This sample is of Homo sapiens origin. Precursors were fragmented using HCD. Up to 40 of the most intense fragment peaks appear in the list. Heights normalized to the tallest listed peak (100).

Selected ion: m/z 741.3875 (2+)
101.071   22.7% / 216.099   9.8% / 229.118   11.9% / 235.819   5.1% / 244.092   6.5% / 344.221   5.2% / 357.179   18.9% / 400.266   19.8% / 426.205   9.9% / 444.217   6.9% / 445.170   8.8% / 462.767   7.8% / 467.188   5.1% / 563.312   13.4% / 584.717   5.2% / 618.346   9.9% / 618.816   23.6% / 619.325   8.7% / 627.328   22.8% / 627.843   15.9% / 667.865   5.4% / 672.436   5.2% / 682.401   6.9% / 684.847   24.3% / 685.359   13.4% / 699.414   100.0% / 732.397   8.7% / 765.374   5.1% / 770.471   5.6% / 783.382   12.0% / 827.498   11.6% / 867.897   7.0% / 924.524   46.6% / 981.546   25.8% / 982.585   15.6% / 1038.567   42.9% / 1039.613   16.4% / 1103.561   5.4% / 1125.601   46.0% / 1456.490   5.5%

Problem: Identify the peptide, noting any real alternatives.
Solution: LDQSGGPGAPTTPRK [99%]

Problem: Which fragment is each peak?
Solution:
- y6, 699.414
- y9, 924.524
- y12, 1125.601
- y11, 1038.567
- y10, 981.546
- y14 2+, 684.847
- y13-NH3 2+, 618.816
- y13 2+, 627.328
- immonium Q, 101.071
- y3, 400.266
- b3, 357.179
- y12 2+, 563.312
- b2, 229.118
- int QS, 216.099
- y9 2+, 462.767
- int DQ, 244.092

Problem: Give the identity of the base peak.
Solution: m/z 699.414 represents y6, namely the last 6 residues (PTTPRK), charge 1+.

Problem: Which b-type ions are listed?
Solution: b2 and b3.

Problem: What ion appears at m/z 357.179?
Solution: The ion b3 gives the peak at m/z 357.179; it corresponds to the first 3 residues (LDQ), charge 1+.